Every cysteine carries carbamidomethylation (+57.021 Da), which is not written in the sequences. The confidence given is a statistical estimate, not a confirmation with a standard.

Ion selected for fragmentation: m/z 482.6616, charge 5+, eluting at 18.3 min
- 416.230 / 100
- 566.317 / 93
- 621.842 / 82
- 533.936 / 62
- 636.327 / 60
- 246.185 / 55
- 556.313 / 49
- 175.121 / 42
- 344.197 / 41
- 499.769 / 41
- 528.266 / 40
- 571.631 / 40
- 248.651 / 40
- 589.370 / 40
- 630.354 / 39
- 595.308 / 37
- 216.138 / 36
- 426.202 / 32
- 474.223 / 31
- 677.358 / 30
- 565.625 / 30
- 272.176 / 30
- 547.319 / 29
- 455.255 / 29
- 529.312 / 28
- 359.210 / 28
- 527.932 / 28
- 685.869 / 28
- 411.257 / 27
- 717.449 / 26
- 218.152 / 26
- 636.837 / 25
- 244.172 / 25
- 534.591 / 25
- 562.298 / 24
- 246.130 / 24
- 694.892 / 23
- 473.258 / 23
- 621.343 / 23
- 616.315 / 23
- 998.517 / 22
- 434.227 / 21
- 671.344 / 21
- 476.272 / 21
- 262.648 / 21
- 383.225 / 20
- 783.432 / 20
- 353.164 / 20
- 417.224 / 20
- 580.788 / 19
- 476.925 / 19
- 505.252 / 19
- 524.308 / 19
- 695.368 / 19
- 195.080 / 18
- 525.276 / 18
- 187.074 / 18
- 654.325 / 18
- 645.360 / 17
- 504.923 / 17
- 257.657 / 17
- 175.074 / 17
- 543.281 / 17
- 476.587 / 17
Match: GVHTGSSRPPAPSSHGSLAPLGPSR [likely, 70%]
Marked peaks:
- 416.230 / 100 [y4]
- 566.317 / 93 [n/a]
- 621.842 / 82 [n/a]
- 533.936 / 62 [b17^3+]
- 636.327 / 60 [n/a]
- 246.185 / 55 [n/a]
- 556.313 / 49 [n/a]
- 175.121 / 42 [y1]
- 344.197 / 41 [n/a]
- 499.769 / 41 [n/a]
- 528.266 / 40 [n/a]
- 571.631 / 40 [b18^3+]
- 248.651 / 40 [n/a]
- 589.370 / 40 [n/a]
- 630.354 / 39 [n/a]
- 595.308 / 37 [b19^3+]
- 216.138 / 36 [n/a]
- 426.202 / 32 [n/a]
- 474.223 / 31 [n/a]
- 677.358 / 30 [n/a]
- 565.625 / 30 [n/a]
- 272.176 / 30 [n/a]
- 547.319 / 29 [n/a]
- 455.255 / 29 [n/a]
- 529.312 / 28 [y5]
- 359.210 / 28 [y3]
- 527.932 / 28 [n/a]
- 685.869 / 28 [n/a]
- 411.257 / 27 [n/a]
- 717.449 / 26 [n/a]
- 218.152 / 26 [n/a]
- 636.837 / 25 [n/a]
- 244.172 / 25 [n/a]
- 534.591 / 25 [n/a]
- 562.298 / 24 [n/a]
- 246.130 / 24 [n/a]
- 694.892 / 23 [n/a]
- 473.258 / 23 [n/a]
- 621.343 / 23 [n/a]
- 616.315 / 23 [b13^2+]
- 998.517 / 22 [n/a]
- 434.227 / 21 [b5-H2O]
- 671.344 / 21 [n/a]
- 476.272 / 21 [n/a]
- 262.648 / 21 [n/a]
- 383.225 / 20 [n/a]
- 783.432 / 20 [n/a]
- 353.164 / 20 [n/a]
- 417.224 / 20 [n/a]
- 580.788 / 19 [n/a]
- 476.925 / 19 [n/a]
- 505.252 / 19 [n/a]
- 524.308 / 19 [n/a]
- 695.368 / 19 [n/a]
- 195.080 / 18 [n/a]
- 525.276 / 18 [n/a]
- 187.074 / 18 [n/a]
- 654.325 / 18 [n/a]
- 645.360 / 17 [n/a]
- 504.923 / 17 [b16^3+]
- 257.657 / 17 [n/a]
- 175.074 / 17 [n/a]
- 543.281 / 17 [n/a]
- 476.587 / 17 [n/a]

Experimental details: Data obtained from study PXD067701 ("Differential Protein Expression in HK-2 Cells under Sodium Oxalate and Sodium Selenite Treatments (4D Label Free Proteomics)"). The material is from Homo sapiens. The proteins had been digested by trypsin. Mass spectrometer: Q Exactive. Fragmentation method: HCD.